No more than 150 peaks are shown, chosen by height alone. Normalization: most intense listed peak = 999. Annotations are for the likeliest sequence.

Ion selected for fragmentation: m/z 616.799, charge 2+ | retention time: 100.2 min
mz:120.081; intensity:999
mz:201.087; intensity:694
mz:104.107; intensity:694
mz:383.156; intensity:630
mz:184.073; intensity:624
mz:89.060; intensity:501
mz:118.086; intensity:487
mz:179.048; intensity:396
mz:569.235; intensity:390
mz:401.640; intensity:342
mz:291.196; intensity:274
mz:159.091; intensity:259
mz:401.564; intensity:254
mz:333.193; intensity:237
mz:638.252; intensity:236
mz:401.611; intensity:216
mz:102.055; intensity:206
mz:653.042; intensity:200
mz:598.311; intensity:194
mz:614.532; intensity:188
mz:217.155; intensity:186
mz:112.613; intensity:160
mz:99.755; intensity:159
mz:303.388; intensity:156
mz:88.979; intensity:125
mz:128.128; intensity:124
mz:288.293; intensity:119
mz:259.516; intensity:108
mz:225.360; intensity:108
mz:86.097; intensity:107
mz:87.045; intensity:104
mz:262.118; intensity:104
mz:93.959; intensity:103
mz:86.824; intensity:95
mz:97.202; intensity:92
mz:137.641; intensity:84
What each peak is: 118.086 y1, 217.155 y2, 383.156 b4, 569.235 b5, 638.252 b6-H2O, 262.118 internal GGF, 102.055 imm(E), 120.081 imm(F), 159.091 imm(W)
Ranking:
  [Gln->pyro-Glu]-QAAEWSVGGFVV (prob. 0.90)
Mods: cyclisation to pyroglutamate on the N-terminus
Elemental formula: C58H81N13O17
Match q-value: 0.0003
Order not shown by the fragments: Q1-E4, S6-F10

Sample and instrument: Biological source: Schistosoma mansoni. Sample details: material: esophageal fragment of adult worm; time: adult, 45 days after mouse infection. Protein digestion was performed with trypsin. Spectrometer: Q Exactive HF.